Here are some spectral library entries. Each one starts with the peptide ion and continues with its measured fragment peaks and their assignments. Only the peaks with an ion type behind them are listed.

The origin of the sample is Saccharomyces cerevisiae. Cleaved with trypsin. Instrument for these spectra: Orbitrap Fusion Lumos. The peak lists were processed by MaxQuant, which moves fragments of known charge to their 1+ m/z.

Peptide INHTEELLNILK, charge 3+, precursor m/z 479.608
    199.181  71 "internal LL-CO"
    200.139  156 "a2"
    211.108  36 "b2-NH3"
    227.176  43 "internal LL"
    228.134  359 "b2"
    239.114  59 "internal HT"
    242.186  43 "y2-H2O"
    252.109  203 "internal NH"
    260.197  404 "y2"
    335.146  28 "internal NHT-H2O"
    341.219  332 "internal LLN"
    347.183  25 "b3-H2O"
    353.158  63 "internal NHT"
    365.193  123 "b3"
    368.157  31 "internal HTE"
    373.281  157 "y3"
    419.209  25 "b7 2+"
    448.231  37 "b4-H2O"
    454.303  63 "internal LLNI"
    466.241  99 "b4"
    470.298  117 "y4-NH3"
    482.199  56 "internal NHTE"
    487.324  533 "y4"
    497.199  43 "internal HTEE"
    567.289  94 "a5"
    577.272  132 "b5-H2O"
    595.284  172 "b5"
    600.408  691 "y5"
    653.363  33 "y11-H2O 2+"
    696.329  89 "a6"
    706.317  107 "b6-H2O"
    707.306  126 "b6-NH3"
    713.492  204 "y6"
    724.326  999 "b6"
    809.414  123 "a7"
    819.396  193 "b7-H2O"
    837.410  393 "b7"
    842.537  81 "y7"
    950.494  52 "b8"
    971.578  47 "y8"
    1046.524  46 "b9-H2O"
    1064.535  119 "b9"
    1072.625  111 "y9"
    1191.670  46 "y10-H2O"
    1306.706  57 "y11-NH3"
    1323.729  112 "y11"
Certainty: 0.99

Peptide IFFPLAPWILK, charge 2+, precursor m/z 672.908
    183.149  114 "internal PL-CO"
    211.145  62 "internal PL"
    233.165  332 "a2"
    261.160  519 "b2"
    282.184  58 "internal PLA"
    397.223  60 "internal PWI"
    656.415  326 "y5"
    678.397  77 "internal PLAPWI"
    727.453  209 "y6"
    840.534  139 "y7"
    937.588  999 "y8"
    1084.656  271 "y9"
Certainty: 0.99